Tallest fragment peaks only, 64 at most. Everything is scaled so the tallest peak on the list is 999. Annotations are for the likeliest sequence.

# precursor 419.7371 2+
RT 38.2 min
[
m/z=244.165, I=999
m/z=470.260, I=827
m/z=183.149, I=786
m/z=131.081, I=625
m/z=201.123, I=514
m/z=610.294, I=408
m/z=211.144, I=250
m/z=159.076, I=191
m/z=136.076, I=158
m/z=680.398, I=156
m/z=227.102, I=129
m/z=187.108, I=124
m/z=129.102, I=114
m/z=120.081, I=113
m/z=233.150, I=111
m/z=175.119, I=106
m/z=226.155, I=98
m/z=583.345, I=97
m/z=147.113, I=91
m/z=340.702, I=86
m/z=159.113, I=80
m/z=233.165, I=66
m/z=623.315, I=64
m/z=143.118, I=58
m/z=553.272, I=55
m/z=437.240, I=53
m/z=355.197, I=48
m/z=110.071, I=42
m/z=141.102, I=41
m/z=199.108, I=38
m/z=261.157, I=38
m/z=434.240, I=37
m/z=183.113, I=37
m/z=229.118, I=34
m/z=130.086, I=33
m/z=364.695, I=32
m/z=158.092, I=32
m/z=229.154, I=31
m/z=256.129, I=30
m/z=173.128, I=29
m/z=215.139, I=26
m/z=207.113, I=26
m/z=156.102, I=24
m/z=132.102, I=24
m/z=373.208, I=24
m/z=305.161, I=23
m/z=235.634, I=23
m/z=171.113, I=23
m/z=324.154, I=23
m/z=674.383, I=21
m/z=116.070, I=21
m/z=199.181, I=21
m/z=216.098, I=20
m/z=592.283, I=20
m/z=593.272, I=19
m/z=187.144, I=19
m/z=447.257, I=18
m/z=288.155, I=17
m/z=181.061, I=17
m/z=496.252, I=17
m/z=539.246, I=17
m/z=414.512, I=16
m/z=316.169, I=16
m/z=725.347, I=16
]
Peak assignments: 129.102 y(1)-H2O | 130.086 y(1)-NH3 | 131.081 a(2) | 147.113 y(1) | 159.076 b(2) | 183.149 internal PI-CO | 199.108 internal PE-CO | 211.144 internal PI | 226.155 y(2)-H2O | 227.102 internal PE | 235.634 y(4)++ | 244.165 y(2) | 256.129 b(3) | 324.154 internal PEP | 340.702 y(6)++ | 355.197 y(3)-H2O | 373.208 y(3) | 437.240 internal PIPE | 470.260 y(4) | 583.345 y(5) | 680.398 y(6)
Best hit: SAPIPEPK 0.99
Precursor error: +0.0 ppm
Backbone bonds with an ion: 6 of 7
Protein's organism: Bos taurus
Cleavage: one end was not made by the enzyme
Stretches of unproven order: S1-A2

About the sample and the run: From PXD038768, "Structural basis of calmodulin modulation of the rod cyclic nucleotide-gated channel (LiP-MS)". Sample species: Bos taurus. Limited proteolysis coupled to mass spectrometry (LiP-MS) was used to map structural changes in the rod cyclic nucleotide-gated channel when it binds calmodulin, directly in native bovine rod outer segment membranes. Membrane suspensions were incubated with increasing amounts of calmodulin (0-3 ug) and briefly digested with proteinase K (LiP), or mock-treated with water as trypsin-only controls, in quadruplicates. Enzyme used for proteolysis: trypsin. Fragmentation was carried out by HCD, with Orbitrap Exploris 480 as the instrument.